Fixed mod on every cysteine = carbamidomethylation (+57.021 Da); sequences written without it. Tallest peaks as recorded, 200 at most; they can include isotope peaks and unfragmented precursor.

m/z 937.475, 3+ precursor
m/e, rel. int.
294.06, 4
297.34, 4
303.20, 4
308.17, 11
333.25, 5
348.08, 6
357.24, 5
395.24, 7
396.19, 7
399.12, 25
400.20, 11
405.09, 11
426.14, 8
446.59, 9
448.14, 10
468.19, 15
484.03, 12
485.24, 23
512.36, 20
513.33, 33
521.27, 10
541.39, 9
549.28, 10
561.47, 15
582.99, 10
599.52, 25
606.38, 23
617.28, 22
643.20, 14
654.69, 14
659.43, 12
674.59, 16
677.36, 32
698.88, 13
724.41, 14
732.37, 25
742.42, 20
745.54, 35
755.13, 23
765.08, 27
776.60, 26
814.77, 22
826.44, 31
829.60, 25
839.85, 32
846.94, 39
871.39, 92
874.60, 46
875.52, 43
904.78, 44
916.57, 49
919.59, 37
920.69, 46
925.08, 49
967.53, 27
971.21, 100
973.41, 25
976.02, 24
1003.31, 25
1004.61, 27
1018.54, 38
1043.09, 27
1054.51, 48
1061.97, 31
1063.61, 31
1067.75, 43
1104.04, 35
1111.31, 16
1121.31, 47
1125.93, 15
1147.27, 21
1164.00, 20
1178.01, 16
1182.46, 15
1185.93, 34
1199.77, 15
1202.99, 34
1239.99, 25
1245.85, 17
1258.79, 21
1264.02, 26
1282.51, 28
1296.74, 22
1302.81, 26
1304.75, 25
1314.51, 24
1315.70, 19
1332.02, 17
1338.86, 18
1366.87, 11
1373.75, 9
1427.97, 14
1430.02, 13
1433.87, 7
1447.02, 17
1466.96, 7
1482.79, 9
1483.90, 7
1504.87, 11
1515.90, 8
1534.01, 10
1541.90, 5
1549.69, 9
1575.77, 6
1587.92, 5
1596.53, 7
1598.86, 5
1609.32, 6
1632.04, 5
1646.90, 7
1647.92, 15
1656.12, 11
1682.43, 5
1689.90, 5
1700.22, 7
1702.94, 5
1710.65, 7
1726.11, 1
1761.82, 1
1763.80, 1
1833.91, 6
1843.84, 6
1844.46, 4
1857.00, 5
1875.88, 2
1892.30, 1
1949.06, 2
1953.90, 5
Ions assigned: y8 916.57, b17²⁺ 904.78, y20²⁺ 1067.75, b6 677.36, b16²⁺ 839.85, b24²⁺ 1282.51, y12 1302.81, y23²⁺ 1264.02, y6 732.37, y9 or y19²⁺ 1003.31, y7 829.60, b14²⁺ 755.13, b12 1296.74, y11 1245.85, y22²⁺ 1182.46, b4 448.14
Sequences that fit:
1. VANYDNQSYAAVIVGLESSPEELITK (good)
Modifications: none | Formula: C124H196N30O44 | Cleavages seen: 12 of 25 | Order taken from the database: V1-N3, D5-N6, Q7-V12, I13-V14, E21-I24, T25-K26

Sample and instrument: This sample is of Staphylococcus aureus subsp. aureus str. Newman origin. Recorded for this sample: strain: Newman; material: cells; medium: chemically defined medium without methionine; treatment: methionine addition after methionine deprivation; dose: 10 mM methionine. Protein digestion was performed with trypsin. Low-resolution MS/MS; allow 0.5 m/z on fragment masses.